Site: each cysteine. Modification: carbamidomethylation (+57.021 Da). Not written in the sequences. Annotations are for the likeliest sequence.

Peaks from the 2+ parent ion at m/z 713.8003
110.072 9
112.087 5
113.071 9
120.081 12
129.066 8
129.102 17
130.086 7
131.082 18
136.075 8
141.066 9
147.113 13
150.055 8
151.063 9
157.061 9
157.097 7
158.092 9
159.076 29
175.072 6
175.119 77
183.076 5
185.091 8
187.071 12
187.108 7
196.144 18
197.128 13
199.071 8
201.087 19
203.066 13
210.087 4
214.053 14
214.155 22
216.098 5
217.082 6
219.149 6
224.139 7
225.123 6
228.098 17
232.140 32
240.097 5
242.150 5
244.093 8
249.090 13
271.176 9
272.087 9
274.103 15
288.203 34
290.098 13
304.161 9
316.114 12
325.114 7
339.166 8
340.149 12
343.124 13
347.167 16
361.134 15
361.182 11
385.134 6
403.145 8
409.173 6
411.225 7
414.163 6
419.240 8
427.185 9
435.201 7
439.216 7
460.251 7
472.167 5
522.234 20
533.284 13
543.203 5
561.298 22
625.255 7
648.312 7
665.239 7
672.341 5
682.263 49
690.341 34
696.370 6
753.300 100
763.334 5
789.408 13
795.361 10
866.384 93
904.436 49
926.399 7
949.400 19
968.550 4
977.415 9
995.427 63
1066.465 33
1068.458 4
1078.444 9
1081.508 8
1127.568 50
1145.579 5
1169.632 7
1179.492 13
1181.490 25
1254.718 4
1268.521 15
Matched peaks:
* 175.119 = y1 +R
* 304.161 = y2 +E
* 435.201 = y3 +M
* 522.234 = y4 +S
* 682.263 = y5 +C
* 753.300 = y6 +A
* 866.384 = y7 +L
* 995.427 = y8 +E
* 1066.465 = y9 +A
* 1181.490 = y10 +D
* 1268.521 = y11 +S
* 159.076 = b2 +AS
* 361.134 = b4 +SD
* 158.092 = y1-NH3
* 665.239 = y5-NH3
* 977.415 = y8-H2O
* 141.066 = b2-H2O
* 228.098 = b3-H2O
* 343.124 = b4-H2O
* 414.163 = b5-H2O
* 543.203 = b6-H2O
* 131.082 = a2
* 157.061 = internal SS-H2O
* 175.072 = internal SS
* 183.076 = internal AE-H2O
* 187.071 = internal DA
* 201.087 = internal AE
* 203.066 = internal SD
* 272.087 = internal SSD-H2O
* 274.103 = internal SDA
* 290.098 = internal SSD
* 316.114 = internal DAE
* 403.145 = internal SDAE
* 112.087 = imm(R-NH3)
What it could be:
1. ASSDAELACSMER (confidence 99%)
Mods: only the fixed ones
Monoisotopic mass: 1425.5864 Da
Explained intensity: 50%
Neutral mass: 1425.586 Da

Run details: Species listed for the study: Spodoptera frugiperda and Trichoplusia ni. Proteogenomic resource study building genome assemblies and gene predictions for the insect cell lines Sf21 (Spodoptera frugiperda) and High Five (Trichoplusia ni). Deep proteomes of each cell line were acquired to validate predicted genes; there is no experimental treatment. Sample details: strain: Sf21; material: cells; extract: tryptic peptides, high pH reversed-phase prefractionated; method: MaxQuant Andromeda peak list, HCD FTMS. Proteins were cut into peptides with trypsin. The software merged each recognised isotope cluster into one peak at charge 1.